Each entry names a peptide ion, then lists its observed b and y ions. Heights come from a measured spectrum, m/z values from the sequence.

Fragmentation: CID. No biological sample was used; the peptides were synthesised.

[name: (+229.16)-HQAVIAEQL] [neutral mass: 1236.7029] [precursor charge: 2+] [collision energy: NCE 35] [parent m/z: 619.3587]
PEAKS
mz=260.160 int=70 y2
mz=333.200 int=30 b4^2
mz=367.229 int=20 b1
mz=389.203 int=60 y3
mz=425.261 int=90 b6^2
mz=460.240 int=70 y4
mz=489.782 int=290 b7^2
mz=495.288 int=20 b2
mz=553.811 int=999 b8^2
mz=566.325 int=30 b3
mz=573.324 int=80 y5
mz=665.393 int=160 b4
mz=672.393 int=10 y6
mz=778.477 int=240 b5
mz=849.514 int=140 b6
mz=871.488 int=20 y8
mz=978.557 int=190 b7

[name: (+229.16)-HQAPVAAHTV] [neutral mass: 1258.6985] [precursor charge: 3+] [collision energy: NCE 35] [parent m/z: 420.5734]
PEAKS
mz=219.134 int=30 y2
mz=248.147 int=420 b2^2
mz=249.637 int=30 y5^2
mz=283.666 int=559 b3^2
mz=332.192 int=10 b4^2
mz=347.698 int=999 y7^2
mz=367.229 int=150 b1
mz=381.727 int=340 b5^2
mz=383.216 int=40 y8^2
mz=452.764 int=20 b7^2
mz=495.288 int=50 b2
mz=498.267 int=70 y5
mz=521.293 int=70 b8^2
mz=566.325 int=509 b3
mz=597.336 int=30 y6
mz=694.388 int=290 y7

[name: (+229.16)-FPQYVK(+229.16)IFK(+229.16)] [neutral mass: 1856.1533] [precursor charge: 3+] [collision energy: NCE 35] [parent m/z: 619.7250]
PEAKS
mz=188.642 int=10 y1^2
mz=376.276 int=150 y1
mz=377.239 int=300 b1
mz=474.291 int=10 b2
mz=497.347 int=130 y4^2
mz=523.344 int=150 y2
mz=546.881 int=100 y5^2
mz=602.350 int=70 b3
mz=611.373 int=80 b6^2
mz=628.413 int=90 y6^2
mz=636.428 int=100 y3
mz=667.915 int=110 b7^2
mz=692.442 int=30 y7^2
mz=740.968 int=949 y8^2
mz=741.450 int=999 b8^2
mz=765.413 int=40 b4
mz=864.482 int=50 b5
mz=993.686 int=40 y4
mz=1092.755 int=10 y5
mz=1255.818 int=10 y6

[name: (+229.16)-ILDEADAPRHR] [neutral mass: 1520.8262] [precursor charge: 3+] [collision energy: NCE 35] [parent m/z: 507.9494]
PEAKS
mz=175.119 int=140 y1
mz=283.169 int=30 y4^2
mz=312.178 int=30 y2
mz=318.688 int=999 y5^2
mz=343.254 int=30 b1
mz=376.202 int=140 y6^2
mz=411.720 int=240 y7^2
mz=456.338 int=20 b2
mz=468.279 int=60 y3
mz=476.241 int=350 y8^2
mz=533.755 int=20 y9^2
mz=565.332 int=20 y4
mz=571.365 int=250 b3
mz=590.297 int=40 y10^2
mz=605.835 int=120 b9^2
mz=636.369 int=20 y5
mz=674.365 int=240 b10^2
mz=700.408 int=130 b4
mz=771.445 int=20 b5
mz=886.472 int=320 b6
mz=957.509 int=20 b7

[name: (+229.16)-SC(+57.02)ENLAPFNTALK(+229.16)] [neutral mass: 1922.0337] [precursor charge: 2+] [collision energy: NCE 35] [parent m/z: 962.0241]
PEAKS
mz=317.202 int=20 b1
mz=376.276 int=240 y1
mz=477.233 int=20 b2
mz=489.360 int=140 y2
mz=545.827 int=10 y8^2
mz=560.397 int=70 y3
mz=606.275 int=70 b3
mz=659.390 int=20 y10^2
mz=661.445 int=80 y4
mz=720.318 int=180 b4
mz=775.488 int=70 y5
mz=803.927 int=30 y12^2
mz=833.402 int=350 b5
mz=904.440 int=969 b6
mz=922.556 int=70 y6
mz=1001.492 int=50 b7
mz=1019.609 int=999 y7
mz=1090.646 int=300 y8
mz=1148.561 int=70 b8
mz=1203.730 int=60 y9
mz=1262.604 int=70 b9
mz=1317.773 int=90 y10
mz=1363.651 int=80 b10
mz=1434.688 int=70 b11
mz=1446.815 int=40 y11
mz=1547.773 int=150 b12

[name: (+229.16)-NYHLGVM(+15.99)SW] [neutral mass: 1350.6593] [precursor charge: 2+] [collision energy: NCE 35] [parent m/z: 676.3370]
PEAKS
mz=292.129 int=20 y2
mz=344.213 int=20 b1
mz=379.213 int=20 b4^2
mz=407.724 int=110 b5^2
mz=439.165 int=70 y3
mz=457.258 int=210 b6^2
mz=507.276 int=50 b2
mz=530.776 int=509 b7^2
mz=538.233 int=20 y4
mz=574.292 int=210 b8^2
mz=595.254 int=30 y5
mz=644.335 int=999 b3
mz=708.339 int=60 y6
mz=757.419 int=180 b4
mz=814.441 int=60 b5
mz=845.397 int=30 y7
mz=913.509 int=210 b6
mz=1060.545 int=20 b7

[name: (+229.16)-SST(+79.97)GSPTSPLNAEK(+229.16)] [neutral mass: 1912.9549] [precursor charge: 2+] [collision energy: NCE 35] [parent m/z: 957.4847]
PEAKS
mz=317.202 int=50 b1
mz=376.276 int=290 y1
mz=404.234 int=30 b2
mz=505.318 int=110 y2
mz=576.355 int=130 y3
mz=585.248 int=100 b3
mz=642.270 int=40 b4
mz=665.364 int=10 y11^2
mz=690.398 int=110 y4
mz=729.302 int=230 b5
mz=799.387 int=20 y13^2
mz=803.482 int=30 y5
mz=826.355 int=70 b6
mz=900.535 int=679 y6
mz=927.402 int=120 b7
mz=987.567 int=160 y7
mz=1014.434 int=10 b8
mz=1088.615 int=40 y8
mz=1185.668 int=999 y9
mz=1224.571 int=30 b10
mz=1272.700 int=40 y10
mz=1329.721 int=919 y11
mz=1338.614 int=40 b11
mz=1409.651 int=50 b12
mz=1510.735 int=10 y12
mz=1538.694 int=110 b13
mz=1597.767 int=10 y13

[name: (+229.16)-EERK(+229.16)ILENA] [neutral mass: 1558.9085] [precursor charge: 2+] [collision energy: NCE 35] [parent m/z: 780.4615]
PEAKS
mz=359.213 int=70 b1
mz=488.255 int=100 b2
mz=501.311 int=60 b4^2
mz=536.837 int=280 y7^2
mz=557.853 int=130 b5^2
mz=601.359 int=500 y8^2
mz=614.395 int=200 b6^2
mz=644.357 int=50 b3
mz=678.916 int=999 b7^2
mz=916.567 int=90 y6
mz=1001.614 int=10 b4
mz=1072.668 int=100 y7
mz=1114.698 int=20 b5
mz=1201.710 int=80 y8
mz=1227.782 int=30 b6
mz=1356.825 int=20 b7

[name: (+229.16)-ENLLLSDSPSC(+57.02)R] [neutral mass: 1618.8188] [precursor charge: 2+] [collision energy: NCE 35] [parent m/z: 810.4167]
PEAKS
mz=359.213 int=50 b1
mz=473.256 int=70 b2
mz=519.234 int=40 y4
mz=586.340 int=120 b3
mz=606.266 int=999 y5
mz=699.424 int=230 b4
mz=721.293 int=30 y6
mz=812.508 int=30 b5
mz=899.540 int=40 b6
mz=921.409 int=80 y8
mz=1014.567 int=729 b7
mz=1034.494 int=60 y9
mz=1101.599 int=70 b8
mz=1147.578 int=30 y10
mz=1261.620 int=50 y11
mz=1445.714 int=10 b11

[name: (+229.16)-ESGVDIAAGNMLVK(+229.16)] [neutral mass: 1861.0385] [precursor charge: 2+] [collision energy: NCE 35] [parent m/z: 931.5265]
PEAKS
mz=359.213 int=80 b1
mz=376.276 int=220 y1
mz=446.245 int=50 b2
mz=475.344 int=130 y2
mz=503.266 int=100 b3
mz=588.428 int=100 y3
mz=602.335 int=110 b4
mz=717.362 int=999 b5
mz=719.469 int=90 y4
mz=830.446 int=260 b6
mz=833.512 int=70 y5
mz=890.533 int=270 y6
mz=901.483 int=290 b7
mz=961.570 int=250 y7
mz=972.520 int=180 b8
mz=1029.541 int=60 b9
mz=1032.607 int=320 y8
mz=1143.584 int=90 b10
mz=1145.691 int=609 y9
mz=1260.718 int=170 y10
mz=1274.625 int=100 b11
mz=1359.787 int=40 y11
mz=1387.709 int=120 b12
mz=1416.808 int=50 y12
mz=1486.777 int=170 b13
mz=1503.840 int=90 y13

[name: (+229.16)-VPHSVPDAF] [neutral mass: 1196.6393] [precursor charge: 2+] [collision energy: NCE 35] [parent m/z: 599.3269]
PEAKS
mz=237.123 int=20 y2
mz=325.695 int=30 b4^2
mz=329.239 int=50 b1
mz=352.150 int=30 y3
mz=375.229 int=90 b5^2
mz=449.203 int=729 y4
mz=481.269 int=240 b7^2
mz=516.787 int=210 b8^2
mz=548.271 int=30 y5
mz=563.350 int=70 b3
mz=650.382 int=70 b4
mz=749.451 int=999 b5
mz=869.415 int=20 y8